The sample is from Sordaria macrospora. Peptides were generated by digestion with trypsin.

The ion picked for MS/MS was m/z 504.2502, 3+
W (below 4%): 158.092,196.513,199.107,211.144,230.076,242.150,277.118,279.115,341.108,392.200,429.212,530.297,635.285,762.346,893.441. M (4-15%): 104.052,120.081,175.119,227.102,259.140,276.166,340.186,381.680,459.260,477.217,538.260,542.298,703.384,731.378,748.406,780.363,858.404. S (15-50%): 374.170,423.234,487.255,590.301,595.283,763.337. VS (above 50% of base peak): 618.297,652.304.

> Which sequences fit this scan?
IPEFMLQGGDFTR
P(correct): 0.99

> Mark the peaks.
| m/z | ion |
|---|---|
| 175.12 | y1 |
| 276.17 | y2 |
| 423.23 | y3 |
| 538.26 | y4 |
| 595.28 | y5 |
| 652.30 | y6 |
| 780.36 | y7 |
| 893.44 | y8 |
| 211.14 | b2 |
| 340.19 | b3 |
| 487.26 | b4 |
| 618.30 | b5 |
| 731.38 | b6 |
| 158.09 | y1-NH3 |
| 259.14 | y2-NH3 |
| 762.35 | y7-H2O |
| 763.34 | y7-NH3 |
| 381.68 | y7-H2O++ |
| 459.26 | a4 |
| 590.30 | a5 |
| 703.38 | a6 |
| 199.11 | internal PE-CO |
| 227.10 | internal PE |
| 230.08 | internal GGD |
| 242.15 | internal LQ |
| 277.12 | internal EF |
| 279.12 | internal FM |
| 374.17 | internal PEF |
| 392.20 | internal FML |
| 104.05 | immonium M |
| 120.08 | immonium F |

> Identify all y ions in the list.
y1, y2, y3, y4, y5, y6, y7 and y8.